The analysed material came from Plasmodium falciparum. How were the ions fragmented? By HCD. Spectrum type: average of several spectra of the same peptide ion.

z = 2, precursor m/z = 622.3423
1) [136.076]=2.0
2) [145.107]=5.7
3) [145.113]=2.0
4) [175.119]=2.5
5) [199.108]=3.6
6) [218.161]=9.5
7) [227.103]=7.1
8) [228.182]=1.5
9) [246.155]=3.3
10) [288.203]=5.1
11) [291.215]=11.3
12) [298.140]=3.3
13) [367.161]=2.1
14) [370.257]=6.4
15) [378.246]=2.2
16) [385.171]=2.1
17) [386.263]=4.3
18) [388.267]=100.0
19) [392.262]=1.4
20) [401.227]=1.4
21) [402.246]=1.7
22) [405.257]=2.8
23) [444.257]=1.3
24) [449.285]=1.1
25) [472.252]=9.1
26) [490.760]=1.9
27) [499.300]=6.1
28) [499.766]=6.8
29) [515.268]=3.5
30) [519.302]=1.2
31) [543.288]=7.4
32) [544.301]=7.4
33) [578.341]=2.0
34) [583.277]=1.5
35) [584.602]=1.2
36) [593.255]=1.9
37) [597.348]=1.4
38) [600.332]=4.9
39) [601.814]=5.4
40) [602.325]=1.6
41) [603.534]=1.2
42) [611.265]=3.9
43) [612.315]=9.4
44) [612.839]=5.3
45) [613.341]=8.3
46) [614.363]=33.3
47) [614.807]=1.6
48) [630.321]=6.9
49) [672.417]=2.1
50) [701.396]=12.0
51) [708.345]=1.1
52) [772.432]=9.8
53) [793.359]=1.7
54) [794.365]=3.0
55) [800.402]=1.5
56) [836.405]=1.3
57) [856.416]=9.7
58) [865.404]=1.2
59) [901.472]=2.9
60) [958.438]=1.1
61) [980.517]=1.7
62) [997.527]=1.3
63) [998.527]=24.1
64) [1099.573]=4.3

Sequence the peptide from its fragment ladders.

Taking the precursor at m/z 622.3423 with its charge of 2+, we get a neutral mass of 1242.670 Da.

y ions: C-terminus first, starting mass water plus a proton (19.018):
y1 291.215: +272.197 = K(+144.10)
y2 388.267: +97.052 = P
y4 614.363: +226.096 = a gap, perhaps E + P
y5 701.396: +87.033 = S
y6 772.432: +71.036 = A
y7 901.472: +129.040 = E
y8 998.527: +97.055 = P
From the end of the y ladder to the whole peptide (MH+): 245.15 = T with the terminal +144.10

In the b series, reading runs from the N-terminus and begins at a proton (1.007):
b1 246.155: +245.148 = T with the terminal +144.10
b3 472.252: +226.097 = a gap, perhaps E + P
b4 543.288: +71.036 = A
b5 630.321: +87.033 = S
b7 856.416: +226.095 = a gap, perhaps E + P
Interval from the last b ion to the full peptide (MH+ less H2O): 369.25 = a gap, perhaps K(+144.10) + P

From these steps alone: [+144.1021]-TPEAS<gap 226.095>PK[+144.1021].

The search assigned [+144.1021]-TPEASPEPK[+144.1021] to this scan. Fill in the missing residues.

The gap of 226.095 is PE, calculated 226.095.
The peptide's calculated mass is 1242.670 Da.

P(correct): 99%
Labelled peaks: 145.107 -> intact tag; 199.108 -> int. PE-CO; 218.161 -> a1; 227.103 -> int. PE; 246.155 -> b1; 291.215 -> y1; 298.140 -> int. PEA; 370.257 -> y2-H2O; 385.171 -> int. PEAS; 388.267 -> y2; 444.257 -> a3; 472.252 -> b3; 490.760 -> y8-H2O 2+; 499.300 -> y3-H2O; 499.766 -> y8 2+; 543.288 -> b4; 602.325 -> a5; 611.265 -> int. PEASPE; 612.315 -> b5-H2O; 613.341 -> p-H2O 2+; 614.363 -> y4; 630.321 -> b5; 701.396 -> y5; 772.432 -> y6; 856.416 -> b7; 901.472 -> y7; 980.517 -> y8-H2O; 998.527 -> y8